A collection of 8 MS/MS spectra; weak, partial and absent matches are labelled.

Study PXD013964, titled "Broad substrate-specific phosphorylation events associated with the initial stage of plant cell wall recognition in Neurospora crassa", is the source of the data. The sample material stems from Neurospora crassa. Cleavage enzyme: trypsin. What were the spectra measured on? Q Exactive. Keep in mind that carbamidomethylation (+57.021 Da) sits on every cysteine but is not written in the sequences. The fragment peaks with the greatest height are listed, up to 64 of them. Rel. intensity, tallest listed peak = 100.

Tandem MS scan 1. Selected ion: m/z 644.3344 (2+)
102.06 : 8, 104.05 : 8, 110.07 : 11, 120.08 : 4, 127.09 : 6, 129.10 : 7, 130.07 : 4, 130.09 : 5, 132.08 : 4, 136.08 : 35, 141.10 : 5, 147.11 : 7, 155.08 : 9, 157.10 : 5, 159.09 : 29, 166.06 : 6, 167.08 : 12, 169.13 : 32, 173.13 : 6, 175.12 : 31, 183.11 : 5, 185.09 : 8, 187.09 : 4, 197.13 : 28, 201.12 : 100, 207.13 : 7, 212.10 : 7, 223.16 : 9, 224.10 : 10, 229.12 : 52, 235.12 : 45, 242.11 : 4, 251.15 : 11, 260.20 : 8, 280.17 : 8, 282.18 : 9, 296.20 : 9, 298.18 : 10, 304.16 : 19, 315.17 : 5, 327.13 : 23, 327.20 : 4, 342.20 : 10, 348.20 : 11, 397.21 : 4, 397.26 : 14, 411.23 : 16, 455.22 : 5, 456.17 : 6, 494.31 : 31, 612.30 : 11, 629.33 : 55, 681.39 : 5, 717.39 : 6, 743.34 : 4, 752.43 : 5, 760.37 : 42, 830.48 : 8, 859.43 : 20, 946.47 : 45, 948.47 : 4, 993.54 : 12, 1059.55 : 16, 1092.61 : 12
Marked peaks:
- 102.06: immonium E
- 104.05: immonium M
- 169.13: PV-CO internal
- 175.12: y(1)
- 197.13: PV internal
- 201.12: a(2)
- 229.12: b(2)
- 304.16: y(2)
- 315.17: y(5)²⁺
- 342.20: b(3)
- 411.23: b(4)-H2O
- 612.30: y(5)-NH3
- 629.33: y(5)
- 743.34: y(6)-NH3
- 760.37: y(6)
- 859.43: y(7)
- 946.47: y(8)
- 1059.55: y(9)
Proposed peptide: DILSVMPVEER
Posterior probability: 0.99
Not ruled out: none
Elemental formula: C55H94N14O19S; Observed mass: 1286.654 Da

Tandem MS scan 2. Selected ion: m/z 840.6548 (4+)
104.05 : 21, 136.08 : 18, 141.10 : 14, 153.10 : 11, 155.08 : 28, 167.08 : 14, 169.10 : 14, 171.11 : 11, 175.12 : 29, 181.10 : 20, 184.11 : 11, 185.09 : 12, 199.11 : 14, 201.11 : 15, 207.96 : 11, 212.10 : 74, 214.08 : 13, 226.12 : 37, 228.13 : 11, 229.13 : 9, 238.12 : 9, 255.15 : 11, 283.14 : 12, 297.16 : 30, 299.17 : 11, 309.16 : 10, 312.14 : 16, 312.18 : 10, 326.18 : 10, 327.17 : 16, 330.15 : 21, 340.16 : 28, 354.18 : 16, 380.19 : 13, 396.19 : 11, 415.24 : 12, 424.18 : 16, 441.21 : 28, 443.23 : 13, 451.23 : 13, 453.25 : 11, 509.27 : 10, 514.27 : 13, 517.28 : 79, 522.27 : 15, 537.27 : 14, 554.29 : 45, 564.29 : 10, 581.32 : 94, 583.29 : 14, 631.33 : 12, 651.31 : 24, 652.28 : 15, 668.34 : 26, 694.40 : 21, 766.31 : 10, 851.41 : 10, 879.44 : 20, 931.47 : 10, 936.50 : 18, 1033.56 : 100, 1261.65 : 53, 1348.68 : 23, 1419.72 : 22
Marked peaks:
- 104.05: immonium M
- 141.10: PA-CO internal
- 155.08: GP internal
- 167.08: SP-H2O internal
- 169.10: PA internal
- 171.11: PT-CO internal
- 175.12: y(1)
- 181.10: PT-H2O internal
- 184.11: NP-CO internal
- 185.09: SP internal
- 199.11: PT internal
- 212.10: NP internal
- 214.08: b(3)-H3PO4
- 226.12: PAG internal
- 228.13: LN internal
- 283.14: NPA internal
- 297.16: PGAA internal
- 299.17: GQL internal
- 309.16: PNP internal
- 312.14: PTM-H2O internal
- 312.18: y(2)
- 327.17: b(4)-H3PO4
- 330.15: PTM internal
- 340.16: NPAG internal
- 380.19: PNPA internal
- 441.21: b(5)-H3PO4
- 443.23: PTMI internal
- 453.25: PGGQL internal
- 514.27: PTMIA internal
- 517.28: y(10)²⁺
- 554.29: b(6)-H3PO4
- 564.29: y(5)-NH3
- 581.32: y(5)
- 631.33: y(12)²⁺
- 652.28: b(6)
- 668.34: b(7)-H3PO4
- 694.40: y(6)
- 766.31: b(7)
- 931.47: y(18)²⁺
- 936.50: y(9)
- 1033.56: y(10)
- 1261.65: y(12)
- 1348.68: y(13)
- 1419.72: y(14)
Proposed peptide: SGS[Phospho]LNINPNPAGPGAAPTMIASPMPGGQLPATHR
Posterior probability: 0.55
Not ruled out: S[Phospho]GSLNINPNPAGPGAAPTMIASPMPGGQLPATHR [0.35]
Same sequence; the site is what is uncertain.
Observed mass: 3358.590 Da

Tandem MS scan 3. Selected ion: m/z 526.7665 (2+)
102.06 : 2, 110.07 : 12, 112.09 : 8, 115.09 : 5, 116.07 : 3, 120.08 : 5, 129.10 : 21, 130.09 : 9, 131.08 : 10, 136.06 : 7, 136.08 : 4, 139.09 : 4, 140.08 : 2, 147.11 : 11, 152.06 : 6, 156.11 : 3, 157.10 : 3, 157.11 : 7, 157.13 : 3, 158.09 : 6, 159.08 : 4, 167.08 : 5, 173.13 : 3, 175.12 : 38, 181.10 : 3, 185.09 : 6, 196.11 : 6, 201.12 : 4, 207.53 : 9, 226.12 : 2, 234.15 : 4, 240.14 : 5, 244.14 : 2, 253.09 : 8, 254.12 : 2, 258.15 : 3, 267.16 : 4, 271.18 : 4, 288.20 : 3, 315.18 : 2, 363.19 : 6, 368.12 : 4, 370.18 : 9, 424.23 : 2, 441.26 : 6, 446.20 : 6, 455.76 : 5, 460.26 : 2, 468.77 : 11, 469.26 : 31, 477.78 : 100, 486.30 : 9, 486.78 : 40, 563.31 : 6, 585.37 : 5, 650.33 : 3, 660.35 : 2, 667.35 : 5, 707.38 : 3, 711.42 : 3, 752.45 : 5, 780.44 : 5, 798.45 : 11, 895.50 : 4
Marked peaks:
- 112.09: immonium R-NH3
- 157.11: y(1)-H2O
- 158.09: y(1)-NH3
- 175.12: y(1)
- 244.14: b(2)
- 271.18: y(2)-NH3
- 288.20: y(2)
- 370.18: b(4)-H3PO4
- 477.78: prec-H3PO4²⁺
- 486.30: y(4)
- 585.37: y(5)
- 667.35: b(7)-H3PO4
- 711.42: y(7)-H3PO4
- 780.44: b(8)-H3PO4
- 798.45: y(8)-H3PO4
Proposed peptide: RSGS[Phospho]VPTLR
Posterior probability: 0.95
Not ruled out: none
Elemental formula: C40H74N15O16P; Observed mass: 1051.518 Da

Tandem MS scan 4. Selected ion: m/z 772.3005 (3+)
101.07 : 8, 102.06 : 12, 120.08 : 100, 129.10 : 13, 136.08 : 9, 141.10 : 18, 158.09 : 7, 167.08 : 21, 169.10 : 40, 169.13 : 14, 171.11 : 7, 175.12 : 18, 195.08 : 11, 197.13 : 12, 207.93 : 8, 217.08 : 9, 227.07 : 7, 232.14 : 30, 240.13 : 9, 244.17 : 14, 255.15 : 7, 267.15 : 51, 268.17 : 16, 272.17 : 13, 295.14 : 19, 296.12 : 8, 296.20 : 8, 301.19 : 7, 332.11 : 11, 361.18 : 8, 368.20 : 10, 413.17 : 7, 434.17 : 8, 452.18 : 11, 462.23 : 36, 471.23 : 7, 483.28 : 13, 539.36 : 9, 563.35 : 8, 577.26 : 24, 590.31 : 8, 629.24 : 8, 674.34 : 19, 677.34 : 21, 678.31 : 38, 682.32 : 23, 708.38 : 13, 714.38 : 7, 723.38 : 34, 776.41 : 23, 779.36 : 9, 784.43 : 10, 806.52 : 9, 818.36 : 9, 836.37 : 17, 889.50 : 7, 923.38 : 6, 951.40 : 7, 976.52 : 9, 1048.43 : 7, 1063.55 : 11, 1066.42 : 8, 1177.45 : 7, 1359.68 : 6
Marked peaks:
- 102.06: immonium E
- 120.08: immonium F
- 158.09: y(1)-NH3
- 175.12: y(1)
- 217.08: TD internal
- 232.14: y(2)
- 267.15: a(2)
- 295.14: b(2)
- 332.11: TDD internal
- 361.18: y(3)
- 368.20: a(3)
- 462.23: y(4)
- 577.26: y(5)
- 678.31: y(6)
- 779.36: y(7)
- 818.36: y(8)-H2O
- 836.37: y(8)
- 923.38: b(8)-H3PO4
- 951.40: y(9)
- 1048.43: y(10)-H2O
- 1066.42: y(10)
- 1177.45: y(11)-H2O
Proposed peptide: FFTDDLS[Phospho]DVEDDGTTDTEGR
Posterior probability: 0.70
Not ruled out: FFT[Phospho]DDLSDVEDDGTTDTEGR [0.25]
Same sequence; the site is what is uncertain.
Observed mass: 2313.880 Da

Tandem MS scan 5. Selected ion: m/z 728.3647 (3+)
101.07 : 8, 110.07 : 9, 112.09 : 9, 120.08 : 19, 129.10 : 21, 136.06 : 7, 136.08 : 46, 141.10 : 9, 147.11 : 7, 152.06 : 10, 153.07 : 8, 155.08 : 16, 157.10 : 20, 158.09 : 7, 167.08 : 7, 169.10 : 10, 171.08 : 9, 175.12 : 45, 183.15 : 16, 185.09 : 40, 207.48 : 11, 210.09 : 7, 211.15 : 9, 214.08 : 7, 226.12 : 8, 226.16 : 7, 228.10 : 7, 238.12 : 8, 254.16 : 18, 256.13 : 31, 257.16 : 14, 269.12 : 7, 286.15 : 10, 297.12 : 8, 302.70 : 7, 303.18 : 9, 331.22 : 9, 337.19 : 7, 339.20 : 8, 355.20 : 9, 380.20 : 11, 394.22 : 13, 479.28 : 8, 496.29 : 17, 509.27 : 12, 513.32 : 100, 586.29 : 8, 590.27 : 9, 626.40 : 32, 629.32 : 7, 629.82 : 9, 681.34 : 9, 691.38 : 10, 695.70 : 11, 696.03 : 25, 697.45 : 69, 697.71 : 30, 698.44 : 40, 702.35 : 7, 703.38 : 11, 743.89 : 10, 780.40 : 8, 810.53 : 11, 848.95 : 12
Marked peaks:
- 101.07: immonium Q
- 112.09: immonium R-NH3
- 136.08: immonium Y
- 141.10: PA-CO internal
- 155.08: PG internal
- 157.10: a(2)
- 158.09: y(1)-NH3
- 167.08: b(2)-H2O
- 169.10: PA internal
- 175.12: y(1)
- 183.15: LP-CO internal
- 185.09: b(2)
- 211.15: LP internal
- 226.12: APG internal
- 238.12: b(3)-H2O
- 256.13: b(3)
- 257.16: y(4)²⁺
- 286.15: y(2)-NH3
- 303.18: y(2)
- 339.20: PIQ internal
- 355.20: PGVT internal
- 496.29: y(4)-NH3
- 509.27: b(6)
- 513.32: y(4)
- 626.40: y(5)
- 780.40: b(9)-H2O
- 810.53: y(7)
Proposed peptide: SPAPGVTSTYSGS[Phospho]TIALPIQR
Posterior probability: 0.25
Not ruled out: SPAPGVTSTYSGST[Phospho]IALPIQR [0.25]; SPAPGVTSTYS[Phospho]GSTIALPIQR [0.20]; SPAPGVTS[Phospho]TYSGSTIALPIQR [0.05]; other [0.25]
Same sequence; the site is what is uncertain.
Observed mass: 2182.072 Da

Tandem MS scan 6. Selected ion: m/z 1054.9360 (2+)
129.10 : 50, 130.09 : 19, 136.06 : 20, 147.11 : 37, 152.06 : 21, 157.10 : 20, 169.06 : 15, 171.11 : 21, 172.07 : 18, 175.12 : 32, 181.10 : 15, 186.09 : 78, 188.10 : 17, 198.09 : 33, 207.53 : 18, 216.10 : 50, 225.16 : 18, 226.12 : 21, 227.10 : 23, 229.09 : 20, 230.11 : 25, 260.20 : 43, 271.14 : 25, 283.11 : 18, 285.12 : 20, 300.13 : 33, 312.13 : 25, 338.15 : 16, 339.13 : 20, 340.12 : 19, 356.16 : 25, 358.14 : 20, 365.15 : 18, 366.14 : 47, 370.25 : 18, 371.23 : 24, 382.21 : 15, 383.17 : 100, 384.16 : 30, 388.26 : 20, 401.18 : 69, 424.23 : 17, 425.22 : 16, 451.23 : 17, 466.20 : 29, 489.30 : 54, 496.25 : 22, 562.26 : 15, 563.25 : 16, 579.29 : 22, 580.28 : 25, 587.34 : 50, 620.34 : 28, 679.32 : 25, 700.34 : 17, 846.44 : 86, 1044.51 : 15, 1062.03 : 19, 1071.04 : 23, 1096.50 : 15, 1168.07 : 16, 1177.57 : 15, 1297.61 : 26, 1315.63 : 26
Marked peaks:
- 175.12: y(1)
- 188.10: a(2)
- 198.09: b(2)-H2O
- 216.10: b(2)
- 285.12: b(3)-H2O
- 679.32: y(7)
Proposed peptide: TNSY[Phospho]AGSVNGLNGDGAASMSR
Posterior probability: 0.20
Not ruled out: TNS[Phospho]YAGSVNGLNGDGAASMSR [0.20]; TNSYAGS[Phospho]VNGLNGDGAASMSR [0.15]; other [0.45]
Same sequence; the site is what is uncertain.
Observed mass: 2107.857 Da

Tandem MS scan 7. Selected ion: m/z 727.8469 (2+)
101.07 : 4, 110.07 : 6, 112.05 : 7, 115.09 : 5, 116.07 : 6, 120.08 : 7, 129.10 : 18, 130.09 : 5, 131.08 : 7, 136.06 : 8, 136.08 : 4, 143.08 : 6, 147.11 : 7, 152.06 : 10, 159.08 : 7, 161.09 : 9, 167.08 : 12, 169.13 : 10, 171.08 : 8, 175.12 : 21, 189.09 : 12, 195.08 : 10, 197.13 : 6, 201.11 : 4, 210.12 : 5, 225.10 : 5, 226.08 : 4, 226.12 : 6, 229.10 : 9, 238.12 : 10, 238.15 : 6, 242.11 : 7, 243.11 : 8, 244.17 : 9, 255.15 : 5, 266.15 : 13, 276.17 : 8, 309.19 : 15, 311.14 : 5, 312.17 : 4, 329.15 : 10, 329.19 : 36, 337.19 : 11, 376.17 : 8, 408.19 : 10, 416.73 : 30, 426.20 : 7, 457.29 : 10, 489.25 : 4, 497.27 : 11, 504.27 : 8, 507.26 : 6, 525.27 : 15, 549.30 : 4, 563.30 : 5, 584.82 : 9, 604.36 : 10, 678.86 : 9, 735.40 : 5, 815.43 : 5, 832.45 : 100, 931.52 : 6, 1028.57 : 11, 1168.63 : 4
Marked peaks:
- 120.08: immonium F
- 161.09: a(2)
- 169.13: PV-CO internal
- 171.08: b(2)-H2O
- 175.12: y(1)
- 189.09: b(2)
- 197.13: PV internal
- 201.11: PM-CO internal
- 229.10: PM internal
- 242.11: b(3)-H2O
- 276.17: FK internal
- 312.17: y(3)-NH3
- 329.15: b(4)-H3PO4
- 329.19: y(3)
- 376.17: PMF internal
- 416.73: y(7)²⁺
- 426.20: b(5)-H3PO4
- 457.29: y(4)
- 504.27: PMFK internal
- 525.27: b(6)-H3PO4
- 549.30: y(10)-H3PO4²⁺
- 563.30: b(11)-H3PO4²⁺
- 584.82: y(11)-H3PO4²⁺
- 604.36: y(5)
- 678.86: prec-H3PO4²⁺
- 735.40: y(6)
- 815.43: y(7)-NH3
- 832.45: y(7)
- 931.52: y(8)
- 1028.57: y(9)
- 1168.63: y(11)-H3PO4
Proposed peptide: STAS[Phospho]PVPMFKPGR
Posterior probability: 0.99
Not ruled out: none
Elemental formula: C61H100N17O20PS; Observed mass: 1453.679 Da

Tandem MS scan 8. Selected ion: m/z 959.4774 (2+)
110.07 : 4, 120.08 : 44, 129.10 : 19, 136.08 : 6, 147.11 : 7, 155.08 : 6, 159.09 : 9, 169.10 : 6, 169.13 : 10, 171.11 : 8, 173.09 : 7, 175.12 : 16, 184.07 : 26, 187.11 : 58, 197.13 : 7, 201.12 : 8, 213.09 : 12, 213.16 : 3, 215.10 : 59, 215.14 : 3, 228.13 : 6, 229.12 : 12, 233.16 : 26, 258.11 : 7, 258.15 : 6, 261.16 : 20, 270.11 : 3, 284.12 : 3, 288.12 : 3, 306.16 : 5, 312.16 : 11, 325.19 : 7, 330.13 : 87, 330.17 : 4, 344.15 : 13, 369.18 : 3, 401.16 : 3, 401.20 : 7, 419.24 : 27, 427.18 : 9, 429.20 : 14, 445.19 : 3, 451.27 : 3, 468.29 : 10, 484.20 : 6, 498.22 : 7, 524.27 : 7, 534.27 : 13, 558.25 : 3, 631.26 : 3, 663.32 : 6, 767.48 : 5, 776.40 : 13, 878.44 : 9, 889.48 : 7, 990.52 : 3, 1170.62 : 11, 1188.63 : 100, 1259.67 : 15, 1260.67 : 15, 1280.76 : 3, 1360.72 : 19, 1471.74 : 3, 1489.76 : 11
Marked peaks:
- 155.08: TA-H2O internal
- 169.10: AP internal
- 173.09: TA internal
- 175.12: y(1)
- 187.11: a(2)
- 201.12: VE-CO internal
- 215.10: b(2)
- 229.12: VE internal
- 306.16: y(2)
- 312.16: VET-H2O internal
- 330.13: b(3)
- 330.17: VET internal
- 344.15: DVE internal
- 401.20: a(4)
- 419.24: y(3)
- 429.20: b(4)
- 534.27: y(4)
- 558.25: b(5)
- 663.32: y(5)
- 776.40: y(6)
- 889.48: y(7)
- 990.52: y(8)
- 1170.62: y(10)-H2O
- 1188.63: y(10)
- 1259.67: y(11)
- 1260.67: y(11) M+1
- 1360.72: y(12)
- 1471.74: y(13)-H2O
- 1489.76: y(13)
Proposed peptide: DVDVETAPTTILEDLMR
Posterior probability: 0.99
Not ruled out: none
Elemental formula: C81H136N20O31S; Observed mass: 1916.940 Da